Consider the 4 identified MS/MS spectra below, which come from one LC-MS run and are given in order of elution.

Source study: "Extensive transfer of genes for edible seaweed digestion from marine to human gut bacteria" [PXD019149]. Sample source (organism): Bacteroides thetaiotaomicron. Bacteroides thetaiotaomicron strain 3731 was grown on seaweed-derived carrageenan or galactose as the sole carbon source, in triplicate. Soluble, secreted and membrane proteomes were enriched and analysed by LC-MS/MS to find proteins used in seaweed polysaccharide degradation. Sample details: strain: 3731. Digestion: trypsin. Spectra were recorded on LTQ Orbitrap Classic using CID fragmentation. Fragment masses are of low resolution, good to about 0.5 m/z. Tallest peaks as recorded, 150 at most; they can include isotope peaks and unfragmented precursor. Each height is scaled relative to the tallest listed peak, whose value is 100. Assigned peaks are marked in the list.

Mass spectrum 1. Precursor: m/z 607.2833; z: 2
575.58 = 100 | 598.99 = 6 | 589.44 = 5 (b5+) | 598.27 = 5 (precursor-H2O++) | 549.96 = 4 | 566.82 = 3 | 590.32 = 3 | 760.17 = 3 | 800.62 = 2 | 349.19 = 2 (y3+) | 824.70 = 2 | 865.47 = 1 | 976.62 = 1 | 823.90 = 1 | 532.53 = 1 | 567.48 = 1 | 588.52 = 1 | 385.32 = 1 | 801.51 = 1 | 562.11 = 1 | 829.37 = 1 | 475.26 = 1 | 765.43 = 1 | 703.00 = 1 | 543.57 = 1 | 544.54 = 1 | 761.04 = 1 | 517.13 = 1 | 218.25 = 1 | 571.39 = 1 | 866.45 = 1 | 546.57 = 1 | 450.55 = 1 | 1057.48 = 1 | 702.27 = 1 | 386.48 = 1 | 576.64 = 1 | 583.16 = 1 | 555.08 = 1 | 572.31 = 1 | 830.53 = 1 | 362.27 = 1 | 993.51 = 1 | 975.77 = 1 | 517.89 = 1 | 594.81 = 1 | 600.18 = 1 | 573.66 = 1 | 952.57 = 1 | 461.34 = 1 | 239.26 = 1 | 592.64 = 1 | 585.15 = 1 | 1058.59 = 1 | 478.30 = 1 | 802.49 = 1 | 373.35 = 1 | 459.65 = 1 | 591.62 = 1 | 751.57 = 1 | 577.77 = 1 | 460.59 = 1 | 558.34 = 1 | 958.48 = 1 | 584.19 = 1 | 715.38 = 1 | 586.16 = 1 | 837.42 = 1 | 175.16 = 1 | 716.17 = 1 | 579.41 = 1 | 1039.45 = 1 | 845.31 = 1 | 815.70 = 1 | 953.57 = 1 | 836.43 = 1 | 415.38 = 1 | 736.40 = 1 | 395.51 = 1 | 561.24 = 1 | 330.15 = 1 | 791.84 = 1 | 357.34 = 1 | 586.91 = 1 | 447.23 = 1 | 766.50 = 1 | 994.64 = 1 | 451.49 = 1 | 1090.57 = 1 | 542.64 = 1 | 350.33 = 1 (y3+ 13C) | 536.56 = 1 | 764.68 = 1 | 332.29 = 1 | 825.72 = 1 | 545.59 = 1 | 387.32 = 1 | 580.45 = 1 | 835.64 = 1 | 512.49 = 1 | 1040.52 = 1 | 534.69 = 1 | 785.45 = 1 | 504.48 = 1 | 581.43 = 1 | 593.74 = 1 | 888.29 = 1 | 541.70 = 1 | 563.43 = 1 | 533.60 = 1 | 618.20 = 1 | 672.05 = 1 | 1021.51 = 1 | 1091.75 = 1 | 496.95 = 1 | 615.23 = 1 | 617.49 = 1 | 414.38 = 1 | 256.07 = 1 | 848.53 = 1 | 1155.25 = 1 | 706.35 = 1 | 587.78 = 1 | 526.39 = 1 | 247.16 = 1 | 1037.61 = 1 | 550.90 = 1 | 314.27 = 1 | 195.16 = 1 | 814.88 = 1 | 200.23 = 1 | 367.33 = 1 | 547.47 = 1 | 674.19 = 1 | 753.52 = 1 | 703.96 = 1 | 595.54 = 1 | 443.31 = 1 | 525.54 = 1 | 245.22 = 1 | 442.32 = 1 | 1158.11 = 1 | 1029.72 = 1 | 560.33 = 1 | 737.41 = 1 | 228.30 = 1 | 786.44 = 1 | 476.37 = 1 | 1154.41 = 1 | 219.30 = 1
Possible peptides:
- RVEFGM[Oxidation]ESSR | fairly confident, 90%
Chemical formula: C49H80N16O18S; Intensity explained: 7%; Cleavages seen: 2 of 9; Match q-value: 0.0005

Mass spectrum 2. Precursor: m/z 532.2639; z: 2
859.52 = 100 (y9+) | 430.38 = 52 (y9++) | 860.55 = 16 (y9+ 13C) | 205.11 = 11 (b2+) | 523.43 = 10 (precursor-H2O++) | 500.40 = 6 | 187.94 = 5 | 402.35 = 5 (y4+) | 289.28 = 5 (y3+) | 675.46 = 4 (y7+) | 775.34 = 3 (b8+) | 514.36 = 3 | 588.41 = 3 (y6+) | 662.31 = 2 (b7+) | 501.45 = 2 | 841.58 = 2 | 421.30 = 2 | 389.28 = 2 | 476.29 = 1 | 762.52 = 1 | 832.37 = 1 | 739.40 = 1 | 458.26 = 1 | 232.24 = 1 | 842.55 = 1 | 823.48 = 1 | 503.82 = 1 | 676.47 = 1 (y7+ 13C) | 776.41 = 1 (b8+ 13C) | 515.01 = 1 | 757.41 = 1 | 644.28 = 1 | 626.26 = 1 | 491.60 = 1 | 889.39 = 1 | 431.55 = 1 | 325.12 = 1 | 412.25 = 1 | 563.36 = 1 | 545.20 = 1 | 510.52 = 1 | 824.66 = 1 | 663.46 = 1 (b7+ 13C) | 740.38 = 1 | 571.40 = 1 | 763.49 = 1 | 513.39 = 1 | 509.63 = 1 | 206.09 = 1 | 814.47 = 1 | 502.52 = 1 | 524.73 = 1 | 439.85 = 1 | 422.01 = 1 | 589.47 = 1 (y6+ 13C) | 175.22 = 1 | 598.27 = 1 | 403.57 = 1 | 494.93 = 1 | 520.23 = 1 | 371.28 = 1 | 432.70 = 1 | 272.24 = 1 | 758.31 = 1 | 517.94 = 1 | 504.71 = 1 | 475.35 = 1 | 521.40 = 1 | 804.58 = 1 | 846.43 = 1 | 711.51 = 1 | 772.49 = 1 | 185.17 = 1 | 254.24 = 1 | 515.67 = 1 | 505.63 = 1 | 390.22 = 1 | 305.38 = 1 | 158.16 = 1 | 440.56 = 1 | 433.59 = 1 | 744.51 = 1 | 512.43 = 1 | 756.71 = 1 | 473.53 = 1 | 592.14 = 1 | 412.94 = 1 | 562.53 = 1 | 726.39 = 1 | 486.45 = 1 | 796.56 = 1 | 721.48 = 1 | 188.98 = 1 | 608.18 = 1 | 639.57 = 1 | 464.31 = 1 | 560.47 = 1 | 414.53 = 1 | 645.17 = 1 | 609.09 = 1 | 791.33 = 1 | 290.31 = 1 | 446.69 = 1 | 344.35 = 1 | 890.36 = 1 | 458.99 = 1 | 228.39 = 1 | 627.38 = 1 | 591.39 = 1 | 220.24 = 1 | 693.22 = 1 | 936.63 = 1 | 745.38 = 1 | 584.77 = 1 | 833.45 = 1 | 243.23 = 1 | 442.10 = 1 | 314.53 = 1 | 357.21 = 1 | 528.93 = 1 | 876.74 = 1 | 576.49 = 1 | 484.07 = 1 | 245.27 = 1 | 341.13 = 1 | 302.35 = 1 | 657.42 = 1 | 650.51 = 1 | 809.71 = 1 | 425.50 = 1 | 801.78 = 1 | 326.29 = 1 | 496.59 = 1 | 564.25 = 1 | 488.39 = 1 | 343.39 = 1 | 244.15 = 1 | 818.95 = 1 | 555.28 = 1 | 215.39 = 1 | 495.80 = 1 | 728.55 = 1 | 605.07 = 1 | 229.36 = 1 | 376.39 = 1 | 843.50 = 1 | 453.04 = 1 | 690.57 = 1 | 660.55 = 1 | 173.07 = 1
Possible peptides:
- GM[Oxidation]PSSSVLGGR | confident, 99%
Chemical formula: C42H74N14O16S; Intensity explained: 83%; Cleavages seen: 5 of 10; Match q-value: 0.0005

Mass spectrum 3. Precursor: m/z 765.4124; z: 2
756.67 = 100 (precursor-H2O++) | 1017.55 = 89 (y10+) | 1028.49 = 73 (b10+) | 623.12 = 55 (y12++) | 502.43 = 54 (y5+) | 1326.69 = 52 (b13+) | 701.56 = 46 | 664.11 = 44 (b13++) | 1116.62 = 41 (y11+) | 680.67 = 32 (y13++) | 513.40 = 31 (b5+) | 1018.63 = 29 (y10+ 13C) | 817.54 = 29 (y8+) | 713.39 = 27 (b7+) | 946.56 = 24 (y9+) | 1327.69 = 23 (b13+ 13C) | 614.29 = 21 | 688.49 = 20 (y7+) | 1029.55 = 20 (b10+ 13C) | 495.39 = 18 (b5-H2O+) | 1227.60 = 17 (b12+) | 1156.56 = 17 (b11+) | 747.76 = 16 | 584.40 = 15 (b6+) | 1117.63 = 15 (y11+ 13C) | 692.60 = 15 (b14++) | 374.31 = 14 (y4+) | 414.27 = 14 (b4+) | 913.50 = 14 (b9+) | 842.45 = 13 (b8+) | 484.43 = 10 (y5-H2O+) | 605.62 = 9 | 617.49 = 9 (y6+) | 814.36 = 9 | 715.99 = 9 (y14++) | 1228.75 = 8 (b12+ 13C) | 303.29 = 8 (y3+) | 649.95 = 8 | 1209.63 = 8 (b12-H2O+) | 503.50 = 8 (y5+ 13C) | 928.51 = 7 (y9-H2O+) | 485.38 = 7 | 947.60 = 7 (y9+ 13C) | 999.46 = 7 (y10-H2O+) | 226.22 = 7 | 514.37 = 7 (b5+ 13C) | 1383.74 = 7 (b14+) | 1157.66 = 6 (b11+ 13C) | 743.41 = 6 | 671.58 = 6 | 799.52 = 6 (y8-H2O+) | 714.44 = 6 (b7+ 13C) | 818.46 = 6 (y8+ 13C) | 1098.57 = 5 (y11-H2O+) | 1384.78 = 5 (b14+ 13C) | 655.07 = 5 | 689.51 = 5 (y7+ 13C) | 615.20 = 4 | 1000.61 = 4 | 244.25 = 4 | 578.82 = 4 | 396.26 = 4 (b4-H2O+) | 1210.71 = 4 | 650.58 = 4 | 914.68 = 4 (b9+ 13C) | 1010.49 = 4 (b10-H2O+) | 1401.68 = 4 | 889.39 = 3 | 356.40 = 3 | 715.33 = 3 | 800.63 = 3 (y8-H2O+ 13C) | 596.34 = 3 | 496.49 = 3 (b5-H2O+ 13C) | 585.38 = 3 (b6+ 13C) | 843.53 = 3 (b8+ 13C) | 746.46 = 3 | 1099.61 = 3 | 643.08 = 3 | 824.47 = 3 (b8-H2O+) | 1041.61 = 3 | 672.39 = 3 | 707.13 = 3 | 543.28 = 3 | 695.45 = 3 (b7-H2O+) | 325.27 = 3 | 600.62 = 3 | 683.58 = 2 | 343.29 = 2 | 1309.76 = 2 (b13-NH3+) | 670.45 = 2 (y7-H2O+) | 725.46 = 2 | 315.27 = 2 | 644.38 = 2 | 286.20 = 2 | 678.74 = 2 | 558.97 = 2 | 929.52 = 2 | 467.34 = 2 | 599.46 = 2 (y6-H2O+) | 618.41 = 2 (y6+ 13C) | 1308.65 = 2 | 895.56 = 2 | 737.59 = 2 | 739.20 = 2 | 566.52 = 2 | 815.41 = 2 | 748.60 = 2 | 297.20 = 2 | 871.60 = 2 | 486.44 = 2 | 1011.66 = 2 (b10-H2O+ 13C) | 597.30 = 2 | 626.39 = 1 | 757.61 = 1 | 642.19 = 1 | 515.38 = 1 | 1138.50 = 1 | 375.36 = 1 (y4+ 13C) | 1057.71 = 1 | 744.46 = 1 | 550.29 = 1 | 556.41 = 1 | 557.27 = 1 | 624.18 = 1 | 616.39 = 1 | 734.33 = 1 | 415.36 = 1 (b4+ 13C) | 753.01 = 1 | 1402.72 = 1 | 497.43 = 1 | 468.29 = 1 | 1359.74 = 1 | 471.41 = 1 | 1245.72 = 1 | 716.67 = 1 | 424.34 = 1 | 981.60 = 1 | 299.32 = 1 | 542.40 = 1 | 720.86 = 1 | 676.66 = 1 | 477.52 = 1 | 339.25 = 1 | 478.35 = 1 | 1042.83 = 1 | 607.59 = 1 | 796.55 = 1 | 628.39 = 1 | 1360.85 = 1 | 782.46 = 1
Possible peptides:
- VADKVAEEADKAVGK | confident, 99%
Chemical formula: C65H112N18O24; Intensity explained: 79%; Cleavages seen: 14 of 14; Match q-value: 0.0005

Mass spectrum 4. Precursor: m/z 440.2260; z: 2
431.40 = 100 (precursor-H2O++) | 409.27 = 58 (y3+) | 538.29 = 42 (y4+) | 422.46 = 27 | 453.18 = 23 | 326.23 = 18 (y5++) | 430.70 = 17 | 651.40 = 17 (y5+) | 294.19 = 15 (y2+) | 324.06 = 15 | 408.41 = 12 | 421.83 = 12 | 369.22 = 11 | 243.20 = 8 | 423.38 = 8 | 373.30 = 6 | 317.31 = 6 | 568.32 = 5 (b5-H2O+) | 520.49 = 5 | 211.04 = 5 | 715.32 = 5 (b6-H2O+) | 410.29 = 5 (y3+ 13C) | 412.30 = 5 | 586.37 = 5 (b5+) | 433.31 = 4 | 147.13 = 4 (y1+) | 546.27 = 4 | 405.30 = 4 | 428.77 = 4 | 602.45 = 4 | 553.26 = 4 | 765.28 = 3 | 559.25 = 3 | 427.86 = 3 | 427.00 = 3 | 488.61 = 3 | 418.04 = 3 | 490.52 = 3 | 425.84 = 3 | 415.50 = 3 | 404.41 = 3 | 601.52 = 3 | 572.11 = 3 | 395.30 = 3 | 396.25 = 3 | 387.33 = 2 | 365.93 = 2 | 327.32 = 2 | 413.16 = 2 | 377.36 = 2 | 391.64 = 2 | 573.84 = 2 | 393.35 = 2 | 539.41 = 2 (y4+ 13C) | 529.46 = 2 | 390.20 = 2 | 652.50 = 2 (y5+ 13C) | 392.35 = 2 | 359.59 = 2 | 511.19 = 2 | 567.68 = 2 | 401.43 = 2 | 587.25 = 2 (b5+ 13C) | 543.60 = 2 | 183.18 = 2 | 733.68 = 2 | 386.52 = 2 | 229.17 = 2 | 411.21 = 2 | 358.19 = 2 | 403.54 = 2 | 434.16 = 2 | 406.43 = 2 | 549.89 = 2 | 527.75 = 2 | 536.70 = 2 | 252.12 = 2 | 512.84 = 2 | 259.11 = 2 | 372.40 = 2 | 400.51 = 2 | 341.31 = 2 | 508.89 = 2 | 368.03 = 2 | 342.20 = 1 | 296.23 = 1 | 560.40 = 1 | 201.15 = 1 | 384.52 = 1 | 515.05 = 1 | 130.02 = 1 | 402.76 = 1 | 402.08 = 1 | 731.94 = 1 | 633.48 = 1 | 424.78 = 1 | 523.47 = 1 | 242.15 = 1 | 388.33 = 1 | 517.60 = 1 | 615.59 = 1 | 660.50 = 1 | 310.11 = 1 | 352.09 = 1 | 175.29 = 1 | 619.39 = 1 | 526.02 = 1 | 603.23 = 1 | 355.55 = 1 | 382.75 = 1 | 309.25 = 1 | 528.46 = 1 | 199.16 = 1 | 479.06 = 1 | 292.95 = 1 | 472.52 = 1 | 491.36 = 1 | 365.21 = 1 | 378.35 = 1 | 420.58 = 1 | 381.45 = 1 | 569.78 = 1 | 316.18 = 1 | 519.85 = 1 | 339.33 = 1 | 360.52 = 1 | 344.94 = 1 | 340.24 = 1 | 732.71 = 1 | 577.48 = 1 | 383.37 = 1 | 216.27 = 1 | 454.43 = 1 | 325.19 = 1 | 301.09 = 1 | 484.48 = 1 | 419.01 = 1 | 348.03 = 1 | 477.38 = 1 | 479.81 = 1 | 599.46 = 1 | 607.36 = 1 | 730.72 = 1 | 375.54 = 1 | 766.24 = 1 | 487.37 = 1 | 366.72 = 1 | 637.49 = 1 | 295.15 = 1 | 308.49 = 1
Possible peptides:
- EVLEDFK | confident, 98%
Chemical formula: C40H62N8O14; Intensity explained: 43%; Cleavages seen: 5 of 6; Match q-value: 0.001